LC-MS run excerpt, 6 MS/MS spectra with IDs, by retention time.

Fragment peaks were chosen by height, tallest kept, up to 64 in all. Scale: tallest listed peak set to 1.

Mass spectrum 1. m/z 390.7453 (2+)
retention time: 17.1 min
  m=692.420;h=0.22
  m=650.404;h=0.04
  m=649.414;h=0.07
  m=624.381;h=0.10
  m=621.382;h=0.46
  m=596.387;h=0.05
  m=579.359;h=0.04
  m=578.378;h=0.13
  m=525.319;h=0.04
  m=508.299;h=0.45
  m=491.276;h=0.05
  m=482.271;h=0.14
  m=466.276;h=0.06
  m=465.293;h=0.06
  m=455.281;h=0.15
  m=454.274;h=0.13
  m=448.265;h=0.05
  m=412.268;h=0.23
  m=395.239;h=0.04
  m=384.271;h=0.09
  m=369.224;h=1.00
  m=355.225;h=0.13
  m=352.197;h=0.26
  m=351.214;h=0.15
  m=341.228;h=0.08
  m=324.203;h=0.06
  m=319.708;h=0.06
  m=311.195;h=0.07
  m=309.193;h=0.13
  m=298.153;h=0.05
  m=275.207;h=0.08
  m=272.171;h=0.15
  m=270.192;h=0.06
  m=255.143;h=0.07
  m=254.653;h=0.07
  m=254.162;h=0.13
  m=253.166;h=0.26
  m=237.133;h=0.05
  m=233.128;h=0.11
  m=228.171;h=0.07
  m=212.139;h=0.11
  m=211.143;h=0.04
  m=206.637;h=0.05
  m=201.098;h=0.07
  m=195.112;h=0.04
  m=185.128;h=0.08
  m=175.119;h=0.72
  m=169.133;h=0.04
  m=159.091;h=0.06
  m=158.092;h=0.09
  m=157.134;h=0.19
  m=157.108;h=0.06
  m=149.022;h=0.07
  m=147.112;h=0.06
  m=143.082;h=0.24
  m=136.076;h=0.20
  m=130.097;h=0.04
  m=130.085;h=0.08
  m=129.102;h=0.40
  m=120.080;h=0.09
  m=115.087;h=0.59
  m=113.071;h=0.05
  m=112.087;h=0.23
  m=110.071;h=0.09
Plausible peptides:
1. AALRPPR, secure, 99%
Monoisotopic mass: 779.4766 Da | Mass error: -0.7 ppm | Explained intensity: 65% | Backbone bonds with an ion: 5 of 6 | Observed mass: 779.476 Da
Annotated peaks: immonium R-NH3 at 112.09 | a2 at 115.09 | b2 at 143.08 | y1-H2O at 157.11 | internal AL-CO at 157.13 | y1-NH3 at 158.09 | y1 at 175.12 | internal AL at 185.13 | internal PP at 195.11 | b4++ at 206.64 | a3 at 228.17 | y2-H2O at 254.16 | y4-NH3++ at 254.65 | y2-NH3 at 255.14 | internal LR at 270.19 | y2 at 272.17 | y5-NH3++ at 311.20 | y5++ at 319.71 | internal ALR at 341.23 | y3-H2O at 351.21 | y3-NH3 at 352.20 | y6++ at 355.23 | y3 at 369.22 | a4 at 384.27 | b4-NH3 at 395.24 | b4 at 412.27 | y4-NH3 at 508.30 | y5-NH3 at 621.38 | y6-NH3 at 692.42

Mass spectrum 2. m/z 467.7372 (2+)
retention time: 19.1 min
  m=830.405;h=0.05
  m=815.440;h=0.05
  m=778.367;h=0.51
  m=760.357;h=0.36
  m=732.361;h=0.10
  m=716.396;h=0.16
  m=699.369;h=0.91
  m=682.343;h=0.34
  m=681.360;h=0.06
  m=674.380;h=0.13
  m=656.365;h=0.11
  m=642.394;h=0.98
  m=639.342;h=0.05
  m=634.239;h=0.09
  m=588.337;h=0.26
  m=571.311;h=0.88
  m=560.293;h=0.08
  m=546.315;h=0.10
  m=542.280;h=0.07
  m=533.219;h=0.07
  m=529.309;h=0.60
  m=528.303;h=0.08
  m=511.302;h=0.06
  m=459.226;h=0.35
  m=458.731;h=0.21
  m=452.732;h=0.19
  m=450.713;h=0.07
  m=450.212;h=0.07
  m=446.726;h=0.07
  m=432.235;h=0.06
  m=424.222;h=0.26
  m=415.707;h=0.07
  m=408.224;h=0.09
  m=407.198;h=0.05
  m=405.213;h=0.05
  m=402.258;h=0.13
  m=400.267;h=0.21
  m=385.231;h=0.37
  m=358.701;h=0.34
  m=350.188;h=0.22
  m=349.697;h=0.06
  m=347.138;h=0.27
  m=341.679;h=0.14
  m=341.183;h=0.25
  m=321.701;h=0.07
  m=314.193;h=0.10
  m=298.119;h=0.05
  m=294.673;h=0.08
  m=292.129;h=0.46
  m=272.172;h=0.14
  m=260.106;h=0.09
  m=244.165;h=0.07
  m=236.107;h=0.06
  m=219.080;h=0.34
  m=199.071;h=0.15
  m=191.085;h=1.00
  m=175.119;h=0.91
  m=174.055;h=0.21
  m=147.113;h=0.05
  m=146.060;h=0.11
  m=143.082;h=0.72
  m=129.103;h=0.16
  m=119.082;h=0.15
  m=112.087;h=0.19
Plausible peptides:
1. SMQWARR, probable, 95%
Monoisotopic mass: 933.4603 Da | Mass error: -0.5 ppm | Explained intensity: 53% | Backbone bonds with an ion: 5 of 6 | Observed mass: 933.460 Da
Annotated peaks: immonium R-NH3 at 112.09 | y1 at 175.12 | a2 at 191.09 | b2 at 219.08 | internal MQ at 260.11 | y4++ at 294.67 | y2-NH3 at 314.19 | b3 at 347.14 | y5-NH3++ at 350.19 | y5++ at 358.70 | y3-NH3 at 385.23 | y3 at 402.26 | y6-NH3++ at 415.71 | y6++ at 424.22 | parent-H2O++ at 458.73 | parent-NH3++ at 459.23 | b4 at 533.22 | internal QWAR at 542.28 | y4-NH3 at 571.31 | y4 at 588.34 | y5-NH3 at 699.37 | y5 at 716.40 | a6 at 732.36 | b6 at 760.36 | y6-NH3 at 830.41

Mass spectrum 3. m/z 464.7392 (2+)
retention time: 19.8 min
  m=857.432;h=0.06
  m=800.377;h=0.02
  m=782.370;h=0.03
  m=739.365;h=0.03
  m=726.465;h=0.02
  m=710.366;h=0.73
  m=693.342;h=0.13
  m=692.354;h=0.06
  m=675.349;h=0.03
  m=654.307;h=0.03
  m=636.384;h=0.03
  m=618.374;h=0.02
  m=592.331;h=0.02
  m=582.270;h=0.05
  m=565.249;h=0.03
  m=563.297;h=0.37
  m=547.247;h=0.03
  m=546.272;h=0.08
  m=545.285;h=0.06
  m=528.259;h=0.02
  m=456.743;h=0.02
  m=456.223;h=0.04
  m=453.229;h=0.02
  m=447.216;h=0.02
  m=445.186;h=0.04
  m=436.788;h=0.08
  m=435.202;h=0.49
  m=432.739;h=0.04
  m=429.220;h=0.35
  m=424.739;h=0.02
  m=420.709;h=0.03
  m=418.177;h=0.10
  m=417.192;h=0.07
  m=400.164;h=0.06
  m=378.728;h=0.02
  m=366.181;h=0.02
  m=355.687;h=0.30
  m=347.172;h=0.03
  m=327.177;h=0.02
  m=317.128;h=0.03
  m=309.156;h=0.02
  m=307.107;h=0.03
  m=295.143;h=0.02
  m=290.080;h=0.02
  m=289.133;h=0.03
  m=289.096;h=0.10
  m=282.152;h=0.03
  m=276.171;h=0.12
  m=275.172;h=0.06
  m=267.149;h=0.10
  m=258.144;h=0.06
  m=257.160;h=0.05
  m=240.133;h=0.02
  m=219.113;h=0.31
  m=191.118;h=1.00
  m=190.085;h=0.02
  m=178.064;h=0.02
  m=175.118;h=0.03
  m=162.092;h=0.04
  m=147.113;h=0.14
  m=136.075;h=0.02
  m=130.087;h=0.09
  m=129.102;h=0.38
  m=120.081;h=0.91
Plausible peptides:
1. AFFKC[+57.0215]QK, secure, 99%
Monoisotopic mass: 927.4637 Da | Mass error: +0.2 ppm | Explained intensity: 87% | Backbone bonds with an ion: 6 of 6 | Observed mass: 927.464 Da
Annotated peaks: immonium F at 120.08 | y1-H2O at 129.10 | y1-NH3 at 130.09 | y1 at 147.11 | a2 at 191.12 | b2 at 219.11 | y2-H2O at 257.16 | y2-NH3 at 258.14 | internal FF-CO at 267.15 | y2 at 275.17 | internal FK at 276.17 | y4++ at 282.15 | internal C[+57.0215]Q at 289.10 | internal KC[+57.0215] at 289.13 | internal FF at 295.14 | y5-NH3++ at 347.17 | y5++ at 355.69 | b3 at 366.18 | y3-H2O at 417.19 | y3-NH3 at 418.18 | y6-NH3++ at 420.71 | y6++ at 429.22 | y3 at 435.20 | parent-NH3++ at 456.22 | y4-H2O at 545.29 | y4-NH3 at 546.27 | y4 at 563.30 | b5 at 654.31 | y5-NH3 at 693.34 | y5 at 710.37 | b6 at 782.37 | y6 at 857.43

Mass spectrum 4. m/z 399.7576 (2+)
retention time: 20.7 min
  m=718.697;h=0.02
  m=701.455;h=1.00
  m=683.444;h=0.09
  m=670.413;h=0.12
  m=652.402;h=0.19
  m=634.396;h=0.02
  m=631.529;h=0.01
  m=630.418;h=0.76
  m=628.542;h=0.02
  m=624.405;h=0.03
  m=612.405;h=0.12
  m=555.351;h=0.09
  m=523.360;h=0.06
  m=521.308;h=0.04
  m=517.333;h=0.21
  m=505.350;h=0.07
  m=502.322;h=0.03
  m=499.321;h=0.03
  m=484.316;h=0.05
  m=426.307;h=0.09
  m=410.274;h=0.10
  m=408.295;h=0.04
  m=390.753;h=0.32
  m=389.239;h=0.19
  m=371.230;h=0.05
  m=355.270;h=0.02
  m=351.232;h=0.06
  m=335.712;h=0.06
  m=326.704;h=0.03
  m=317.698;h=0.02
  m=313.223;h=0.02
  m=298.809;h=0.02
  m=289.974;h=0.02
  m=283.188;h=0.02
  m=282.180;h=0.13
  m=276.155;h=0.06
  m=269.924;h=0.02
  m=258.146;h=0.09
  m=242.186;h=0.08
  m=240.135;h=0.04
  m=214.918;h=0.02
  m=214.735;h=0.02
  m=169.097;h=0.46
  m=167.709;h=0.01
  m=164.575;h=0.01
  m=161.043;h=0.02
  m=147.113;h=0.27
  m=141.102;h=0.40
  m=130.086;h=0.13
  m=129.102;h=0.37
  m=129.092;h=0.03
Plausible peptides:
1. PALKLEK, secure, 99%
Monoisotopic mass: 797.5011 Da | Mass error: -0.6 ppm | Explained intensity: 89% | Backbone bonds with an ion: 6 of 6 | Observed mass: 797.501 Da
Annotated peaks: y1-H2O at 129.10 | y1-NH3 at 130.09 | a2 at 141.10 | y1 at 147.11 | b2 at 169.10 | internal LK at 242.19 | y2-H2O at 258.15 | y2 at 276.16 | b3 at 282.18 | internal ALK at 313.22 | b6-H2O++ at 317.70 | b6++ at 326.70 | y6++ at 351.23 | internal LKL at 355.27 | y3-H2O at 371.23 | y3 at 389.24 | parent-H2O++ at 390.75 | b4 at 410.27 | internal ALKL at 426.31 | internal LKLE at 484.32 | y4-H2O at 499.32 | b5-H2O at 505.35 | y4 at 517.33 | b5 at 523.36 | y5-H2O at 612.41 | a6 at 624.41 | y5 at 630.42 | b6-H2O at 634.40 | b6 at 652.40 | y6-H2O at 683.44 | y6 at 701.46

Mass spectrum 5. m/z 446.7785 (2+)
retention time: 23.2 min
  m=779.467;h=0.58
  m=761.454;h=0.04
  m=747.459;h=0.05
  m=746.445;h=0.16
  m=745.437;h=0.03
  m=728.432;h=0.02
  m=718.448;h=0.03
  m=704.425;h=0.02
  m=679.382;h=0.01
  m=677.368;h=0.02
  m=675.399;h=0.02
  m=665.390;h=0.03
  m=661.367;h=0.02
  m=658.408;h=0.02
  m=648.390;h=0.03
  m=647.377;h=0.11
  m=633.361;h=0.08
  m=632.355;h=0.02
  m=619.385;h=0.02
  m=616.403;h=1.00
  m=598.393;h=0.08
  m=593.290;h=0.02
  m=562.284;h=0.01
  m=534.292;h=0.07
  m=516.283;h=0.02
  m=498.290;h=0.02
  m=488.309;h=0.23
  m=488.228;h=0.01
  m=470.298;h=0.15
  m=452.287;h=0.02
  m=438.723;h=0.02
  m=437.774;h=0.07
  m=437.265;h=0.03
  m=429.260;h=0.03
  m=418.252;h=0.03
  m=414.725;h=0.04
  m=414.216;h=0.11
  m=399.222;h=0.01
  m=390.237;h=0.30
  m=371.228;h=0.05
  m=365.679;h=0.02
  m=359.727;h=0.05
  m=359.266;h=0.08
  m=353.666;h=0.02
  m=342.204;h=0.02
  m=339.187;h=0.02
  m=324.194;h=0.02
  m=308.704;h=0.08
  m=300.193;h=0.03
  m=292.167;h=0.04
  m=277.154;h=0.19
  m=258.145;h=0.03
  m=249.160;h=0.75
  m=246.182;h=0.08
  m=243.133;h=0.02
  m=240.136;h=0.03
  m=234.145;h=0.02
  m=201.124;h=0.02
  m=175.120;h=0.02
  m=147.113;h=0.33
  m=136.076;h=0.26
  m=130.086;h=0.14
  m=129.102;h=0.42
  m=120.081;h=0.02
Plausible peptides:
1. LYKELVK, secure, 99%
Monoisotopic mass: 891.5430 Da | Mass error: -0.6 ppm | Explained intensity: 86% | Backbone bonds with an ion: 6 of 6 | Observed mass: 891.542 Da
Annotated peaks: y1-H2O at 129.10 | y1-NH3 at 130.09 | immonium Y at 136.08 | y1 at 147.11 | internal KE-H2O at 240.14 | internal EL at 243.13 | y2 at 246.18 | a2 at 249.16 | internal KE at 258.15 | b2 at 277.15 | internal YK at 292.17 | y5-NH3++ at 300.19 | y5++ at 308.70 | b5++ at 324.19 | internal ELV at 342.20 | y3 at 359.27 | internal KEL at 371.23 | y6++ at 390.24 | parent-H2O++ at 437.77 | y4-H2O at 470.30 | y4 at 488.31 | b4-H2O at 516.28 | b4 at 534.29 | y5-H2O at 598.39 | y5 at 616.40 | a5 at 619.39 | b5 at 647.38 | a6 at 718.45 | b6-H2O at 728.43 | b6 at 746.45 | y6-H2O at 761.45 | y6 at 779.47

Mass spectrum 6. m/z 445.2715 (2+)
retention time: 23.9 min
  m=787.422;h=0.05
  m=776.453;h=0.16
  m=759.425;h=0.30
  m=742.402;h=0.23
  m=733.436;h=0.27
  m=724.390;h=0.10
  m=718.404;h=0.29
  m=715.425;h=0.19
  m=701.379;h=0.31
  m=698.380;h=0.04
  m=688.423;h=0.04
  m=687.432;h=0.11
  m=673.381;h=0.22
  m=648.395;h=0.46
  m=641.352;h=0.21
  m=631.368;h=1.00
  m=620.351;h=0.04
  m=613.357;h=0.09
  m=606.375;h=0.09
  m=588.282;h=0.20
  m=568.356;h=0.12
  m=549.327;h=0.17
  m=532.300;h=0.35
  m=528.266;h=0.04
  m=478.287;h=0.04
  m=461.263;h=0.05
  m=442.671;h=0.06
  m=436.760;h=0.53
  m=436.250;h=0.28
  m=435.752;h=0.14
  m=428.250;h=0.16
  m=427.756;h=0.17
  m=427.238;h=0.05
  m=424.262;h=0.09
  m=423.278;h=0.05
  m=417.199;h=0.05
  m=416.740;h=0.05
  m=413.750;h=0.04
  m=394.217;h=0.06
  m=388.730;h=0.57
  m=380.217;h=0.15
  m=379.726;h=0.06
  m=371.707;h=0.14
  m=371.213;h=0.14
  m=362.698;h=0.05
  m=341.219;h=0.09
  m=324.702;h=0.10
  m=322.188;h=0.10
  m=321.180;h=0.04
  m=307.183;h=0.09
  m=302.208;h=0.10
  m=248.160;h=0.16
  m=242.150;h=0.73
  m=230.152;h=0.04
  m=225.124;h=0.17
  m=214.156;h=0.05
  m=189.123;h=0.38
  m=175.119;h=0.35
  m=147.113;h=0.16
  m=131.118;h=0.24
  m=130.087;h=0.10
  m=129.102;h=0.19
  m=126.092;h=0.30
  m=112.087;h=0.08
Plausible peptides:
1. IQVARFR, secure, 99%
Monoisotopic mass: 888.5294 Da | Mass error: -1.0 ppm | Explained intensity: 51% | Backbone bonds with an ion: 6 of 6 | Observed mass: 888.528 Da
Annotated peaks: immonium R-NH3 at 112.09 | y1 at 175.12 | a2 at 214.16 | b2-NH3 at 225.12 | b2 at 242.15 | y2 at 322.19 | y5++ at 324.70 | b3 at 341.22 | y6-NH3++ at 380.22 | y6++ at 388.73 | parent-NH3++ at 436.76 | y3-NH3 at 461.26 | y3 at 478.29 | y4-NH3 at 532.30 | y4 at 549.33 | b5 at 568.36 | y5-NH3 at 631.37 | y5 at 648.40 | a6 at 687.43 | b6 at 715.43 | y6-NH3 at 759.43 | y6 at 776.45

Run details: Recorded for this sample: run type: standard. Precursors were fragmented using HCD. Material: synthetic peptides.